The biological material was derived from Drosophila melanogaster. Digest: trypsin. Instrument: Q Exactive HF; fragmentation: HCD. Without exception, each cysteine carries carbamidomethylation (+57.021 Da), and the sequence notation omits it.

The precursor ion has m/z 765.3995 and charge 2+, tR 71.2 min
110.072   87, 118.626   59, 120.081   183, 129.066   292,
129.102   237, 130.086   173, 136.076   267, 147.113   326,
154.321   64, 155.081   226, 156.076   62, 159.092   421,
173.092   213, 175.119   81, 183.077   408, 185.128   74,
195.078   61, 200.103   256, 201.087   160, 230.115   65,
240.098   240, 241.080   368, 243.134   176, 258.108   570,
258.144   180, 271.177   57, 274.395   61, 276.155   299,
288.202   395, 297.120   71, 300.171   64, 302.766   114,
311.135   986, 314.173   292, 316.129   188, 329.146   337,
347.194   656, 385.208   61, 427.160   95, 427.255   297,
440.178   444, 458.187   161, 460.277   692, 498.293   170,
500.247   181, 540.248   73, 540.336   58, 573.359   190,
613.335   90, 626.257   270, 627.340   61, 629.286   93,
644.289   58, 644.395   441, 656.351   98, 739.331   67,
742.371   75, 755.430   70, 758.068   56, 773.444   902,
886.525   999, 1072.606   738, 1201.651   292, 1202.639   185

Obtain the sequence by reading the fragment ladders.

The precursor's neutral mass is 1528.784 Da, given m/z 765.3995 and charge 2+.

The y series goes from the C-terminus, and its starting value is water plus a proton (19.018):
y1 147.113: +128.095 = K
y2 276.155: +129.042 = E
y3 347.194: +71.039 = A
y4 460.277: +113.083 = L/I
y5 573.359: +113.082 = L/I
y6 644.395: +71.036 = A
y7 773.444: +129.049 = E
y8 886.525: +113.081 = L/I
y9 1072.606: +186.081 = W
y10 1201.651: +129.045 = E
Final y -> MH+: 328.14 = an unread stretch

With a proton (1.007) as the starting point, the b ladder from the N-terminus reads:
b2 201.087: +200.080 = a gap (could be A + E, in either order)
b3 329.146: +128.059 = Q
b4 458.187: +129.041 = E

That gives [gap 200.080]QEWLEALLAEK; these steps do not settle the rest. Any L could be I.

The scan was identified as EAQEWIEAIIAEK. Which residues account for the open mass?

EA accounts for the 200.080 gap (calc. 200.080).
The peptide's calculated mass is 1528.777 Da.

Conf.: 99%
Labelled peaks: y1-H2O+ (129.102); y1-NH3+ (130.086); y1+ (147.113); imm. W (159.092); a2+ (173.092); b2-H2O+ (183.077); AI internal (185.128); AQ internal (200.103); b2+ (201.087); QE-CO internal (230.115); QE-H2O internal (240.098); IE internal (243.134); QE internal (258.108); y2-H2O+ (258.144); y2+ (276.155); WI internal (300.171); b3-H2O+ (311.135); IEA internal (314.173); EW internal (316.129); b3+ (329.146); y3+ (347.194); IEAI internal (427.255); b4-H2O+ (440.178); b4+ (458.187); y4+ (460.277); WIEA internal (500.247); y5+ (573.359); b5-H2O+ (626.257); y6+ (644.395); y11-H2O++ (656.351); b6-H2O+ (739.331); y7-H2O+ (755.430); y7+ (773.444); y8+ (886.525); y9+ (1072.606); y10+ (1201.651)